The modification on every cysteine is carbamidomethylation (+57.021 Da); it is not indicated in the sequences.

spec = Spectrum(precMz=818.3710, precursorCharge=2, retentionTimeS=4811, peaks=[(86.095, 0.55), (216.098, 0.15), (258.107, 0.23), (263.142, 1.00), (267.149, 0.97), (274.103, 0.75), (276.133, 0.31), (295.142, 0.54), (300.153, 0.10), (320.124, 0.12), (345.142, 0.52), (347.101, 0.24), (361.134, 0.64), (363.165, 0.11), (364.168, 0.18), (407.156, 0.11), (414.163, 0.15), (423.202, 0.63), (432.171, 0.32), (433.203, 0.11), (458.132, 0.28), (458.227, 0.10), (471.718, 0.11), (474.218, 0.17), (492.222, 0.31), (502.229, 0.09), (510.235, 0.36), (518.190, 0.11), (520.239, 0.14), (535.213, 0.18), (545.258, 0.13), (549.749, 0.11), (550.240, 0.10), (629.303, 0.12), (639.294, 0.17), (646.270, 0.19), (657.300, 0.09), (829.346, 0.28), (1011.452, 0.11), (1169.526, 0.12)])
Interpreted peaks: {"y(2) +IM": 263.142, "y(5) +ADA": 520.239, "b(2) +FF": 295.142, "b(3) +Q": 423.202, "b(4) +S": 510.235, "b(5) +F": 657.300, "b(7) +GD": 829.346, "y(5)-H2O": 502.229, "b(4)-H2O": 492.222, "b(5)-H2O": 639.294, "b(9)-H2O": 1011.452, "b(11)-H2O": 1169.526, "a(2)": 267.149, "a(5)": 629.303, "int(QS)": 216.098, "int(ADA)": 258.107, "int(SAD)": 274.103, "int(FQ)": 276.133, "int(DAI)": 300.153, "int(FGD)": 320.124, "int(SSAD)": 361.134, "int(FQS)": 363.165, "int(SFGD)": 407.156, "int(FGDL)": 433.203, "immonium L/I": 86.095}
Sequence: FFQSFGDLSSADAIM [99%]
Elemental formula: C74H106N16O24S | Backbone bonds with an ion: 7 of 14 | Organism: Felis catus | Neutral mass: 1634.727 Da

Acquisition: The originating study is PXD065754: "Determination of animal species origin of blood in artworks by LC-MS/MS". Experimental condition: extract: tryptic peptide digest. The digesting enzyme was trypsin. Instrument = timsTOF HT.